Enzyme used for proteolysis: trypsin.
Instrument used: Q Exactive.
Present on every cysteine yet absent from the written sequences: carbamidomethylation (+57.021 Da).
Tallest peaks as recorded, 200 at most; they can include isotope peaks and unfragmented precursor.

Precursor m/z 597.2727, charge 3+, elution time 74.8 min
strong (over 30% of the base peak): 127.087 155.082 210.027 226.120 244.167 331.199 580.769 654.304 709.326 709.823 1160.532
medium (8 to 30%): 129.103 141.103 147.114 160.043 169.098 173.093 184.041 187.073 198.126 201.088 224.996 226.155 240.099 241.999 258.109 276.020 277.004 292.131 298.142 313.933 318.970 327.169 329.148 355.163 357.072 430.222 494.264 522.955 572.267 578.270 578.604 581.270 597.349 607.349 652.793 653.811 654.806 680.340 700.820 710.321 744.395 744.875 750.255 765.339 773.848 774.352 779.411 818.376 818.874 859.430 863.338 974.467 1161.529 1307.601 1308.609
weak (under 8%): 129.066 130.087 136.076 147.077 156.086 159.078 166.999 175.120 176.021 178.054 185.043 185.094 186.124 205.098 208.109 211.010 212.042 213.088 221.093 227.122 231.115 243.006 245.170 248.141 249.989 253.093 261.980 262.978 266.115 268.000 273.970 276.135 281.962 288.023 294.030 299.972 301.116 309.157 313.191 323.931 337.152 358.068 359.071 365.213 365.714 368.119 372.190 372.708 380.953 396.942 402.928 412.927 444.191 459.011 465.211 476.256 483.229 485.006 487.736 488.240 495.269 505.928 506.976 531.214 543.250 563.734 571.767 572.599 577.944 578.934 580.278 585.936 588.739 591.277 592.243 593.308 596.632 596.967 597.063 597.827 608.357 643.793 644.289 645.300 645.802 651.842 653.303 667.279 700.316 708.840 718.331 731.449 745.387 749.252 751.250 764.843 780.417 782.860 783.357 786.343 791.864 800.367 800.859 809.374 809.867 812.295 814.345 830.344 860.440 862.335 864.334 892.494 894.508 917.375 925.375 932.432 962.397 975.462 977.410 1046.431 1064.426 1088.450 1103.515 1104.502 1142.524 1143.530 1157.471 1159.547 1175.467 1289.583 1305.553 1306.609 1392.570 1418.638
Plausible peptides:
1. GPAEQFGEN(deam)DHIYSPK, probability 99%
Formula: C79H112N20O28 | Calculated monoisotopic mass: 1788.7955 Da | Share of listed intensity explained: 63% | Bonds covered: 15 of 15 | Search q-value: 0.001 | Observed mass: 1788.796 Da
What each peak is:
| m/z | ion |
|---|---|
| 147.114 | y_1 |
| 244.167 | y_2 |
| 331.199 | y_3 |
| 494.264 | y_4 |
| 607.349 | y_5 |
| 372.708 | y_6²⁺ |
| 859.430 | y_7 |
| 430.222 | y_7²⁺ |
| 974.467 | y_8 |
| 487.736 | y_8²⁺ |
| 1103.515 | y_9 |
| 1160.532 | y_10 |
| 580.769 | y_10²⁺ |
| 1307.601 | y_11 |
| 654.304 | y_11²⁺ |
| 718.331 | y_12²⁺ |
| 782.860 | y_13²⁺ |
| 818.376 | y_14²⁺ |
| 578.270 | y_15³⁺ |
| 155.082 | b_2 |
| 226.120 | b_3 |
| 355.163 | b_4 |
| 483.229 | b_5 |
| 592.243 | b_11²⁺ |
| 129.103 | y_1-H2O |
| 130.087 | y_1-NH3 |
| 226.155 | y_2-H2O |
| 313.191 | y_3-H2O |
| 476.256 | y_4-H2O |
| 543.250 | y_9-H2O²⁺ |
| 1142.524 | y_10-H2O |
| 571.767 | y_10-H2O²⁺ |
| 1289.583 | y_11-H2O |
| 645.300 | y_11-H2O²⁺ |
| 1418.638 | y_12-NH3 |
| 709.326 | y_12-H2O²⁺ |
| 709.823 | y_12-NH3²⁺ |
| 773.848 | y_13-H2O²⁺ |
| 809.374 | y_14-H2O²⁺ |
| 208.109 | b_3-H2O |
| 337.152 | b_4-H2O |
| 465.211 | b_5-H2O |
| 127.087 | a_2 |
| 198.126 | a_3 |
| 327.169 | a_4 |
| 591.277 | p-H2O³⁺ |
| 141.103 | internal PA-CO |
| 159.078 | internal GE-CO |
| 169.098 | internal PA |
| 173.093 | internal AE-CO |
| 185.094 | internal SP |
| 187.073 | internal GE |
| 201.088 | internal AE |
| 205.098 | internal FG |
| 240.099 | internal EQ-H2O |
| 248.141 | internal QF-CO |
| 253.093 | internal DH |
| 258.109 | internal EQ |
| 276.135 | internal QF |
| 298.142 | internal PAE |
| 329.148 | internal AEQ |
| 368.119 | internal N(deam)DH |
| 136.076 | Y immonium |
| 156.086 | b_2+i |
| 227.122 | b_3+i |
| 245.170 | y_2+i |
| 488.240 | y_8²⁺+i |
| 495.269 | y_4+i |
| 578.604 | y_15³⁺+i |
| 578.934 | y_15³⁺+2i |
| 581.270 | y_10²⁺+i |
| 608.357 | y_5+i |
| 645.802 | y_11-H2O²⁺+i |
| 654.806 | y_11²⁺+i |
| 710.321 | y_12-NH3²⁺+i |
| 774.352 | y_13-H2O²⁺+i |
| 783.357 | y_13²⁺+i |
| 818.874 | y_14²⁺+i |
| 860.440 | y_7+i |
| 975.462 | y_8+i |
| 1143.530 | y_10-H2O+i |
| 1161.529 | y_10+i |
| 1308.609 | y_11+i |